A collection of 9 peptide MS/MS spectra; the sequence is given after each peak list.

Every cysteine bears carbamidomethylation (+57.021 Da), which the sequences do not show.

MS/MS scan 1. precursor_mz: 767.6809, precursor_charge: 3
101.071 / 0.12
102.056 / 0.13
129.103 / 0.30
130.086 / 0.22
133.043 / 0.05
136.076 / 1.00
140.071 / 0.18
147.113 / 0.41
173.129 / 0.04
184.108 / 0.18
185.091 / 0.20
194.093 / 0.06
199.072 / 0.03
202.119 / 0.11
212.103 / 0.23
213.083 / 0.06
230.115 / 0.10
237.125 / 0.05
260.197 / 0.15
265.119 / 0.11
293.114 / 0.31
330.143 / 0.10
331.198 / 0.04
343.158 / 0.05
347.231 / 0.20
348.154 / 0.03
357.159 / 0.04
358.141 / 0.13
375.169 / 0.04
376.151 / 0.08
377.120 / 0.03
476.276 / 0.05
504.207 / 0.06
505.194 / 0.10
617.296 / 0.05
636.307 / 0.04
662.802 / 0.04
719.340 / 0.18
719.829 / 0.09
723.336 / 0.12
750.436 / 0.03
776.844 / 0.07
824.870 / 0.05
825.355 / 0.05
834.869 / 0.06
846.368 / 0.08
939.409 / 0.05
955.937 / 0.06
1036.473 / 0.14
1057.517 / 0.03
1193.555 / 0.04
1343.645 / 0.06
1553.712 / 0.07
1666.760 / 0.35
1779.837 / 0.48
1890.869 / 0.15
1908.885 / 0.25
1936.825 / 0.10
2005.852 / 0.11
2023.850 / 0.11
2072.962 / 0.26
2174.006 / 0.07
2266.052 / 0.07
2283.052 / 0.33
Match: QTYELNDLNRDSESCESLK - very high
Modified residues: only the fixed ones
Calculated mass: 2300.0227 Da
Protein: Phospholipid phosphatase-related protein type 4 (Plppr4, Q7TMB7)
Species: Rattus norvegicus
Peak assignments: 101.071 [a1]; 102.056 [immonium E]; 129.103 [y1-H2O]; 130.086 [y1-NH3]; 133.043 [immonium C(cam)]; 136.076 [immonium Y]; 147.113 [y1]; 202.119 [a2]; 212.103 [b2-H2O]; 213.083 [b2-NH3]; 230.115 [b2]; 237.125 [int TY-CO]; 260.197 [y2]; 265.119 [int TY]; 293.114 [int YE]; 347.231 [y3]; 375.169 [b3-H2O]; 376.151 [b3-NH3]; 476.276 [y4]; 504.207 [b4-H2O]; 505.194 [b4-NH3]; 617.296 [b5-H2O]; 636.307 [y5]; 662.802 [y11(2+)]; 719.340 [y12(2+)]; 723.336 [y6]; 776.844 [y13(2+)]; 824.870 [b14-NH3(2+)]; 825.355 [y14-NH3(2+)]; 846.368 [b7-H2O]; 939.409 [y8]; 1036.473 [y17(2+)]; 1666.760 [y14]; 1779.837 [y15]; 1890.869 [y16-H2O]; 1908.885 [y16]; 1936.825 [b16-H2O]; 2023.850 [b17-H2O]

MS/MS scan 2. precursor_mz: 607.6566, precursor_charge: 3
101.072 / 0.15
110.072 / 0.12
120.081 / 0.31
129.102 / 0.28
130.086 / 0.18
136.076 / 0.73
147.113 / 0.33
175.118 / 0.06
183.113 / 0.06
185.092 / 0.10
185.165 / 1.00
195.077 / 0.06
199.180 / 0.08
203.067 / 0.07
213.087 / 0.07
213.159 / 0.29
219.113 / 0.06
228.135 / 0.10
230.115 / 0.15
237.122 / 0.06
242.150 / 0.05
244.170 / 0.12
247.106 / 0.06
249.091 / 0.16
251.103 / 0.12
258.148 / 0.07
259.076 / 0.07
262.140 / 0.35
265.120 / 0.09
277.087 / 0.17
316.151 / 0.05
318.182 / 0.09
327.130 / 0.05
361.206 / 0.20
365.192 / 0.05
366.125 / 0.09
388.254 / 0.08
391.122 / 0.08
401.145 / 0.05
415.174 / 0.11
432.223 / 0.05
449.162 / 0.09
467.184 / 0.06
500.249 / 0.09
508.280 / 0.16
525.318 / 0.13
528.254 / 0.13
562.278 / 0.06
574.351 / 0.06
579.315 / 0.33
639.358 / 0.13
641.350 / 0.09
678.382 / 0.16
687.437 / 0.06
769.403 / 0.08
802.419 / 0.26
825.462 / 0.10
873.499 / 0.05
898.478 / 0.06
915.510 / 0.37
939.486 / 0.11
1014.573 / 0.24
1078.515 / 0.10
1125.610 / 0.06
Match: VLSDYTQVLYNHLQK - very high
Modified residues: none
Calculated mass: 1819.9468 Da
Protein: Heparan sulfate glucosamine 3-O-sulfotransferase 1 (Hs3st1, Q9ESG5)
Species: Rattus norvegicus
Peak assignments: 101.072 [immonium Q]; 110.072 [immonium H]; 129.102 [y1-H2O]; 130.086 [y1-NH3]; 136.076 [immonium Y]; 147.113 [y1]; 185.165 [a2]; 203.067 [int SD]; 213.159 [b2]; 228.135 [int QV]; 230.115 [int TQ]; 237.122 [int YT-CO]; 242.150 [int LQ]; 247.106 [int YT-H2O]; 258.148 [y2-NH3]; 265.120 [int YT]; 316.151 [int LSD]; 365.192 [int NHL]; 388.254 [y3]; 415.174 [int YNH]; 508.280 [y4-NH3]; 525.318 [y4]; 528.254 [int LYNH]; 639.358 [y5]; 802.419 [y6]; 898.478 [y7-NH3]; 915.510 [y7]; 1014.573 [y8]; 1125.610 [y9-NH3]

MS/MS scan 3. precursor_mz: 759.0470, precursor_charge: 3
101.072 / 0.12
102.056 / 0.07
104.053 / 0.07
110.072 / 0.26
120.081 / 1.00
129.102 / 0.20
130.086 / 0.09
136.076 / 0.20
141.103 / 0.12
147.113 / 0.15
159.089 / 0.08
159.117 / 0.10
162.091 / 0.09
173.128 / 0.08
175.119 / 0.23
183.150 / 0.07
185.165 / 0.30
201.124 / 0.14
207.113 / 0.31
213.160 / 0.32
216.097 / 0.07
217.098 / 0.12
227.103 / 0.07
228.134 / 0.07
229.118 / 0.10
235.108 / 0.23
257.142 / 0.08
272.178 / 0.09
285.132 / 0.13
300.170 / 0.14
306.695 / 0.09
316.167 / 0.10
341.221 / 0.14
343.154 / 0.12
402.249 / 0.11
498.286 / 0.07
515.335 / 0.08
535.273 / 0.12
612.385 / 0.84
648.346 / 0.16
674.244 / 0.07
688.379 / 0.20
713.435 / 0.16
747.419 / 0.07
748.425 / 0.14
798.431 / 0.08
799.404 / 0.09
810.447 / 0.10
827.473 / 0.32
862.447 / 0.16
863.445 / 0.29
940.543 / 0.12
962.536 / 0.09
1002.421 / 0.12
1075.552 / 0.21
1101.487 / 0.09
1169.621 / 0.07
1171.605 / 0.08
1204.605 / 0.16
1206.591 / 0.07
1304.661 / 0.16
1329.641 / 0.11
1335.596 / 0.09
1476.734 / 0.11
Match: FSVSLQHFCGGDLNTPIQVR - very high
Modified residues: only the fixed ones
Calculated mass: 2274.1215 Da
Protein: Copine-1 (Cpne1, D4A1R8)
Species: Rattus norvegicus
Peak assignments: 101.072 [immonium Q]; 110.072 [immonium H]; 120.081 [immonium F]; 173.128 [int SL-CO]; 175.119 [y1]; 201.124 [int SL]; 207.113 [a2]; 216.097 [int NT]; 217.098 [b2-H2O]; 228.134 [int LN]; 229.118 [int DL]; 235.108 [b2]; 306.695 [y5(2+)]; 316.167 [b3-H2O]; 341.221 [int IQV]; 402.249 [y3]; 515.335 [y4]; 612.385 [y5]; 713.435 [y6]; 799.404 [b7]; 810.447 [y7-NH3]; 827.473 [y7]; 940.543 [y8]; 1169.621 [y11]; 1329.641 [y12]; 1335.596 [b12]; 1476.734 [y13]

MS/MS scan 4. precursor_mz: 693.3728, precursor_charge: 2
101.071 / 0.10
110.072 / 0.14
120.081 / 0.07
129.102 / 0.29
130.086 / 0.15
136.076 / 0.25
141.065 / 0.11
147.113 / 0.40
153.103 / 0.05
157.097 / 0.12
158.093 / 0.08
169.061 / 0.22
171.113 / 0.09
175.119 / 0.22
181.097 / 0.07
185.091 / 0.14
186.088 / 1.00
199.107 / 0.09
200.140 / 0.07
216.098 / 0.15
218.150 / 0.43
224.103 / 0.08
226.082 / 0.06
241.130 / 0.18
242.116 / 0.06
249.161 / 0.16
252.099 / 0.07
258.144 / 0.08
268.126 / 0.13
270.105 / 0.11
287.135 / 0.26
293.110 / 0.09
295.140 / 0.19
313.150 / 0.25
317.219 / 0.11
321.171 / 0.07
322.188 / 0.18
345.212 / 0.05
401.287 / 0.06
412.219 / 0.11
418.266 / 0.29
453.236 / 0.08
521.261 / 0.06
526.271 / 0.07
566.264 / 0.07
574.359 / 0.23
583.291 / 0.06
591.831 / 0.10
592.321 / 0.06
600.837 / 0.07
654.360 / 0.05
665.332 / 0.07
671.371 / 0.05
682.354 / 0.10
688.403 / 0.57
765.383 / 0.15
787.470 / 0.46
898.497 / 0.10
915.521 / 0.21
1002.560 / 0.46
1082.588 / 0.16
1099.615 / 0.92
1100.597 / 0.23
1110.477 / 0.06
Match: ANTPSQVNGVTVAK - very high
Modified residues: none
Calculated mass: 1384.7310 Da
Protein: Myb-binding protein 1A (Mybbp1a, O35821)
Species: Rattus norvegicus
Peak assignments: 101.071 [immonium Q]; 129.102 [y1-H2O]; 130.086 [y1-NH3]; 147.113 [y1]; 157.097 [int GV]; 158.093 [a2]; 169.061 [b2-NH3]; 171.113 [int VA]; 181.097 [int TP-H2O]; 185.091 [int PS]; 186.088 [b2]; 199.107 [int TP]; 200.140 [y2-H2O]; 216.098 [int NT]; 218.150 [y2]; 258.144 [int GVT]; 287.135 [b3]; 295.140 [int NTP-H2O]; 313.150 [int NTP]; 317.219 [y3]; 412.219 [int PSQV]; 418.266 [y4]; 574.359 [y6]; 591.831 [y12-H2O(2+)]; 592.321 [y12-NH3(2+)]; 600.837 [y12(2+)]; 671.371 [y7-NH3]; 688.403 [y7]; 787.470 [y8]; 898.497 [y9-NH3]; 915.521 [y9]; 1002.560 [y10]; 1082.588 [y11-NH3]; 1099.615 [y11]

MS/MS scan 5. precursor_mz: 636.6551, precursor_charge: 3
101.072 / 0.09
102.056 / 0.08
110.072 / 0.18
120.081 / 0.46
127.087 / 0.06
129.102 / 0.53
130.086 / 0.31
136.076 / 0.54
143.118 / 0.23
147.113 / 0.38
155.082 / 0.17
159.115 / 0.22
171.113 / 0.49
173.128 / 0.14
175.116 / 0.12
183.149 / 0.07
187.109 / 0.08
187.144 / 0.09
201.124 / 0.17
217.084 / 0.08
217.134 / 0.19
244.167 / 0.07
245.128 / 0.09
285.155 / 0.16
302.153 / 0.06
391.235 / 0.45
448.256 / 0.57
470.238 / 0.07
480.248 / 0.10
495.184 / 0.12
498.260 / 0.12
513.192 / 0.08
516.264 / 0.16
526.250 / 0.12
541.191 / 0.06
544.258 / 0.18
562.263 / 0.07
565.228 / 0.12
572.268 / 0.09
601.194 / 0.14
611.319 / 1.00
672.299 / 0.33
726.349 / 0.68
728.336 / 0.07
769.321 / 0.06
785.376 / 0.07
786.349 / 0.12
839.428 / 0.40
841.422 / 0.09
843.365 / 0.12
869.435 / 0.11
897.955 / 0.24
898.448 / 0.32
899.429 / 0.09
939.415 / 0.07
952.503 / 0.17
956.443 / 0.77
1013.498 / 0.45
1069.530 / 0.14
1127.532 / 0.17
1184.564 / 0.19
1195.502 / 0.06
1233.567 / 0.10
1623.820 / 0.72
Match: LGNPSRSEDILDYGPFK - very high
Modified residues: none
Calculated mass: 1906.9425 Da
Protein: Dolichyl-diphosphooligosaccharide--protein glycosyltransferase subunit 1 (Rpn1, P07153)
Species: Rattus norvegicus
Peak assignments: 102.056 [immonium E]; 120.081 [immonium F]; 127.087 [int GP-CO]; 129.102 [y1-H2O]; 130.086 [y1-NH3]; 136.076 [immonium Y]; 143.118 [a2]; 147.113 [y1]; 155.082 [int GP]; 171.113 [b2]; 217.084 [int SE]; 217.134 [int PF-CO]; 245.128 [int PF]; 285.155 [b3]; 302.153 [int GPF]; 391.235 [y3]; 448.256 [y4]; 611.319 [y5]; 672.299 [int PSRSED]; 726.349 [y6]; 839.428 [y7]; 841.422 [b8]; 869.435 [y15(2+)]; 939.415 [b9-NH3]; 952.503 [y8]; 956.443 [b9]; 1069.530 [b10]; 1623.820 [y14]

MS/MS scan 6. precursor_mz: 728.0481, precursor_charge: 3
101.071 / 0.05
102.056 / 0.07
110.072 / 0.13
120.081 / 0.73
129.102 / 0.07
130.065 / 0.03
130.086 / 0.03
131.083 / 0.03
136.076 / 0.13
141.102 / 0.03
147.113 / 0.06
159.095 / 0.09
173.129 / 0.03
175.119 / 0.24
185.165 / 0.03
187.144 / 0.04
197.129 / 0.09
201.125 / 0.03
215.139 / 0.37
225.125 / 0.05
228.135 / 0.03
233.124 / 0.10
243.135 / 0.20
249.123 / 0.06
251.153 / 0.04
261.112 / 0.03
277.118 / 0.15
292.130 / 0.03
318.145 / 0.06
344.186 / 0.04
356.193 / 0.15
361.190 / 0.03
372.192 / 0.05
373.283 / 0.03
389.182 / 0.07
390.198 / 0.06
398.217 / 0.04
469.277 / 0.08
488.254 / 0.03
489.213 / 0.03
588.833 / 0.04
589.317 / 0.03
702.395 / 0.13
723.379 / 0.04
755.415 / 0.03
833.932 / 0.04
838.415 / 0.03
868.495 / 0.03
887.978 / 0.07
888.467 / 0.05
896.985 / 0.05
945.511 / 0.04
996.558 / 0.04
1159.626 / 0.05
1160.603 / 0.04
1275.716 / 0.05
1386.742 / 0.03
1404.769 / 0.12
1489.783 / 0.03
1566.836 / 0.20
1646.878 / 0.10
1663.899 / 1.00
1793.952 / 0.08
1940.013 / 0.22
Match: ELFEPYGAVYQINVLRDR - high
Modified residues: none
Calculated mass: 2181.1219 Da
Protein: CUGBP Elav-like family member 2 (Celf2, Q792H5)
Species: Rattus norvegicus
Peak assignments: 101.071 [immonium Q]; 102.056 [a1]; 120.081 [immonium F]; 136.076 [immonium Y]; 175.119 [y1]; 215.139 [a2]; 225.125 [b2-H2O]; 228.135 [int IN]; 243.135 [b2]; 249.123 [int FE-CO]; 277.118 [int FE]; 292.130 [int YQ]; 318.145 [int PYG]; 356.193 [int QIN]; 372.192 [b3-H2O]; 389.182 [int PYGA]; 390.198 [b3]; 488.254 [int PYGAV]; 588.833 [y9(2+)]; 702.395 [y12(2+)]; 755.415 [y6-NH3]; 868.495 [y7-NH3]; 887.978 [y15-H2O(2+)]; 888.467 [y15-NH3(2+)]; 896.985 [y15(2+)]; 996.558 [y8-NH3]; 1159.626 [y9-NH3]; 1275.716 [y10]; 1386.742 [y12-NH3]; 1566.836 [y13]; 1646.878 [y14-NH3]; 1663.899 [y14]; 1940.013 [y16]

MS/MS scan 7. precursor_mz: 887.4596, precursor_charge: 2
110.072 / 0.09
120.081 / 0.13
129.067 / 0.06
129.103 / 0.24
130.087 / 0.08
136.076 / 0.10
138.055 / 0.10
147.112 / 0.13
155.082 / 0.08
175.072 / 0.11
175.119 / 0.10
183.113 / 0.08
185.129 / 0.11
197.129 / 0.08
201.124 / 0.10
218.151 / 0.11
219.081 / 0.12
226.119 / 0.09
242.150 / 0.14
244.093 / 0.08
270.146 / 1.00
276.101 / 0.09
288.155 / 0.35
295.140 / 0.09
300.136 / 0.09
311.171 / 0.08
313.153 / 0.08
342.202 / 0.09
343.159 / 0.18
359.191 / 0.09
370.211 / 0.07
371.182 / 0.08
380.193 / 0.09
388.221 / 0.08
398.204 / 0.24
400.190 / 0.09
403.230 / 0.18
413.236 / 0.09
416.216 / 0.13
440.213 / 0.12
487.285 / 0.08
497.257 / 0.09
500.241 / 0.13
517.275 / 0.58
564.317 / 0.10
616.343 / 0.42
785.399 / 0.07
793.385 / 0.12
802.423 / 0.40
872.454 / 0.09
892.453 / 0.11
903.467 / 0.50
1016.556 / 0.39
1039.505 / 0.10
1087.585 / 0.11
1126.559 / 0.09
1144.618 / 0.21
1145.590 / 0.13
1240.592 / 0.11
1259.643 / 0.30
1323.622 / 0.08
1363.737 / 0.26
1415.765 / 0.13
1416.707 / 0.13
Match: SSLAGVDGALTWVNNAAK - very high
Modified residues: none
Calculated mass: 1772.9057 Da
Peak assignments: 129.067 [int AG]; 129.103 [y1-H2O]; 130.087 [y1-NH3]; 147.112 [y1]; 175.072 [b2]; 185.129 [int LA]; 201.124 [y2-NH3]; 218.151 [y2]; 242.150 [int LAG]; 244.093 [int DGA]; 270.146 [b3-H2O]; 288.155 [b3]; 359.191 [b4]; 388.221 [a5]; 398.204 [b5-H2O]; 403.230 [y4]; 416.216 [b5]; 500.241 [y5-NH3]; 517.275 [y5]; 616.343 [y6]; 785.399 [y7-NH3]; 802.423 [y7]; 903.467 [y8]; 1016.556 [y9]; 1087.585 [y10]; 1144.618 [y11]; 1259.643 [y12]

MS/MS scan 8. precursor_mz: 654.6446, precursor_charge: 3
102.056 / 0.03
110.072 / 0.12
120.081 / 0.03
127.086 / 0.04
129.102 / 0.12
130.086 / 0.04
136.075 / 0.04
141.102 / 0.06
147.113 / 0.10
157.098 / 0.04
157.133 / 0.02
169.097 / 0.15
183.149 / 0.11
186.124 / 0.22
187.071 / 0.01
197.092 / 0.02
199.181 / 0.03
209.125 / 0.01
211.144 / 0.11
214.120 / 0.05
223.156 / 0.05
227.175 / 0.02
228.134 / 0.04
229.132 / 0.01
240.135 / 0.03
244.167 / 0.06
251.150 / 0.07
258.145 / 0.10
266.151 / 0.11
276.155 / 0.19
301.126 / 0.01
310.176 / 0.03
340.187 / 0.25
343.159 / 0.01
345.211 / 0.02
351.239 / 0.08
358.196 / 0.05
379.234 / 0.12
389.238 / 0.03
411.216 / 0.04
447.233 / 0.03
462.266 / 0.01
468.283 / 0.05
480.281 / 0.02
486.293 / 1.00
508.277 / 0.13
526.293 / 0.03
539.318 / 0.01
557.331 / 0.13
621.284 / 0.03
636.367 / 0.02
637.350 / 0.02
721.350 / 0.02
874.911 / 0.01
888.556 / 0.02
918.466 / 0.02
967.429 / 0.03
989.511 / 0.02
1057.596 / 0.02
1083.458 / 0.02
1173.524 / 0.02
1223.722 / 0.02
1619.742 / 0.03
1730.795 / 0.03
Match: NVESGEDELASRLDHYK - high
Modified residues: none
Calculated mass: 1960.9126 Da
Protein: Serine/threonine-protein phosphatase PGAM5, mitochondrial (Pgam5, G3V9N1)
Species: Rattus norvegicus
Peak assignments: 102.056 [immonium E]; 110.072 [immonium H]; 129.102 [y1-H2O]; 130.086 [y1-NH3]; 136.075 [immonium Y]; 147.113 [y1]; 186.124 [a2]; 197.092 [b2-NH3]; 214.120 [b2]; 310.176 [y2]; 343.159 [b3]; 447.233 [y3]; 874.911 [y15(2+)]; 918.466 [y7]; 989.511 [y8]; 1619.742 [y14]; 1730.795 [y15-H2O]

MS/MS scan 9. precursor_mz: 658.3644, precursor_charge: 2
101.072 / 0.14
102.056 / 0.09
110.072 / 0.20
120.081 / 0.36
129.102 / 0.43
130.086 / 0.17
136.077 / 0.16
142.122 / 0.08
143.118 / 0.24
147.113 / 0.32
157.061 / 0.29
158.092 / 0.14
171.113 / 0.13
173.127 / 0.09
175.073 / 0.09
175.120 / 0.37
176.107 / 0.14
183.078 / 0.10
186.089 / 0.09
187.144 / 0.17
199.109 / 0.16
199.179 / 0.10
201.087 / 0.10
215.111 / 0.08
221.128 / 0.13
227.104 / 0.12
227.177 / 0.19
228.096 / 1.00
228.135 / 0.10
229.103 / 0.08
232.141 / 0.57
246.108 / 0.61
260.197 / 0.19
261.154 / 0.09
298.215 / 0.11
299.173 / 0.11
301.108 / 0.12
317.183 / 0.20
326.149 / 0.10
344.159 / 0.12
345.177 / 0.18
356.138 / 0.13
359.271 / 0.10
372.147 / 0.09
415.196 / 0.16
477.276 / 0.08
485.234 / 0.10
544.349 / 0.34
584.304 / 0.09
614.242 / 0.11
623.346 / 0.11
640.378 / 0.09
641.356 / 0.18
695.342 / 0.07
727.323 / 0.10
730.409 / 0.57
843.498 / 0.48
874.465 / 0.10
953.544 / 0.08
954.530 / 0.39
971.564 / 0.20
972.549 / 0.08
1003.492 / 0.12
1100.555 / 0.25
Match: SSAVQLADGQVLK - very high
Modified residues: none
Calculated mass: 1314.7143 Da
Peak assignments: 101.072 [immonium Q]; 129.102 [y1-H2O]; 130.086 [y1-NH3]; 143.118 [int AV-CO]; 147.113 [y1]; 157.061 [b2-H2O]; 158.092 [int GQ-CO]; 171.113 [int AV]; 175.073 [b2]; 186.089 [int GQ]; 228.096 [b3-H2O]; 228.135 [int VQ]; 246.108 [b3]; 260.197 [y2]; 299.173 [int AVQ]; 317.183 [a4]; 345.177 [b4]; 359.271 [y3]; 477.276 [y9-H2O(2+)]; 544.349 [y5]; 641.356 [y6-H2O]; 730.409 [y7]; 843.498 [y8]; 953.544 [y9-H2O]; 954.530 [y9-NH3]; 971.564 [y9]

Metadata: organism=Rattus norvegicus. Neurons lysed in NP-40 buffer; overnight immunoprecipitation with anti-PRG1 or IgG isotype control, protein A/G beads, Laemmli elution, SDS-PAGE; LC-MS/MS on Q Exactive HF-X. Proteolytic enzyme: trypsin. Instrument used: Q Exactive HF-X. Peaks come from MaxQuant's processed lists, in which most multiply charged fragments are given as 1+.